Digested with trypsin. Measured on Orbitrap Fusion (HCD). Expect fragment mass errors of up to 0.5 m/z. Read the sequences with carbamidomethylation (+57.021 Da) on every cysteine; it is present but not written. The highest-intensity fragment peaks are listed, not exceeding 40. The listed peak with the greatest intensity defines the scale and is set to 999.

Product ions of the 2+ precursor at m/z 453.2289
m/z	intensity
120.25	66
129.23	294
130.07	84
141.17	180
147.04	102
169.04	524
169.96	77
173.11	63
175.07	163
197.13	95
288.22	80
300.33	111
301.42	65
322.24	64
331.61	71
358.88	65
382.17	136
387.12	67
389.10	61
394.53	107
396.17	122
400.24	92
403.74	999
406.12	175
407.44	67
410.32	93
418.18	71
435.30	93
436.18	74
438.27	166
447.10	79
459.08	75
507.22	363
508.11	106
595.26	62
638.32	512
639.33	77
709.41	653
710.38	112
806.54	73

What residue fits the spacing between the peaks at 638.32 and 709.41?
For a gap of 71.09, the match is alanine (A), with residue mass 71.04.

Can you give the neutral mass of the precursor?
It is 904.443 Da, since (m/z − 1.00728) × 2 gives that value.

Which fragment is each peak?
y8^2+ 403.74; y7 709.41; a2 169.04; y6 638.32; y5 507.22; y4 406.12; y1 175.07; y7 iso1 710.38; y5 iso1 508.11; b2 197.13; y6 iso1 639.33; y4-NH3 389.10

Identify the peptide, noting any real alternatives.
1. VPAMTSSGR (very high, 99%)

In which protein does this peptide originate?
DnaJ domain-containing protein (KEC54_24030, A0A2N9AKA5), residues 256 to 264.

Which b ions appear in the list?
b2.

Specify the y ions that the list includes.
y1, y4, y5, y6, y7 and y8.